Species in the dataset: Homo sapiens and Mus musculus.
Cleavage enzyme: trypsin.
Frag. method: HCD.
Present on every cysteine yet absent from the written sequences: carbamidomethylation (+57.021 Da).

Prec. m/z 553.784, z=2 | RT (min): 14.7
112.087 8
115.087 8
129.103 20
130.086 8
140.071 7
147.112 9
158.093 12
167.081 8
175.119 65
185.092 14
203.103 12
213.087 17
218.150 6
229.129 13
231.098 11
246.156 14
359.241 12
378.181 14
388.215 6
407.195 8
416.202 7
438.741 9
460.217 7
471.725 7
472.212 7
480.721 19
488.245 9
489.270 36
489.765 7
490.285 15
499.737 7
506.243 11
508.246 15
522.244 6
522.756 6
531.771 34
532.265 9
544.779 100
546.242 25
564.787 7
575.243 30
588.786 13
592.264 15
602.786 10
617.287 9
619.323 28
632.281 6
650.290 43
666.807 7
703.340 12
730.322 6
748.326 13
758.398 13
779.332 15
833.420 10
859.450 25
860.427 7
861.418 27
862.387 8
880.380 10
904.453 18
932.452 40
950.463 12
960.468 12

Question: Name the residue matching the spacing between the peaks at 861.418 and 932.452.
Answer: The gap amounts to 71.034; the matching residue is alanine (A) at residue mass 71.037.

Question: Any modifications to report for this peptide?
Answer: No, none to report.

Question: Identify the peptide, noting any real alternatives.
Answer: ETTREMIAR
Reliability: 0.99

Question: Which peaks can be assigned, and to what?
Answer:
544.779,p-H2O++
175.119,y1
932.452,b8
489.270,y8++
619.323,y5
861.418,b7
859.450,y7-NH3
904.453,a8
213.087,b2-H2O
490.285,y4
246.156,y2
748.326,b6
229.129,y2-NH3
758.398,y6-NH3
158.093,y1-NH3
203.103,a2
359.241,y3
231.098,b2
833.420,a7
488.245,b4
438.741,y7++
617.287,b5
112.087,R-NH3 immonium
730.322,b6-H2O
388.215,y6++

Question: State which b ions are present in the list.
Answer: b2, b4, b5, b6, b7 and b8.

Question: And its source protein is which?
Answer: Mitochondrial carrier homolog 2 (MTCH2, Q9Y6C9, Homo sapiens), residues 123 to 131; the same sequence is also encoded elsewhere (other genes: 1).

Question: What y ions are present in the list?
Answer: y1, y2, y3, y4, y5, y6, y7 and y8.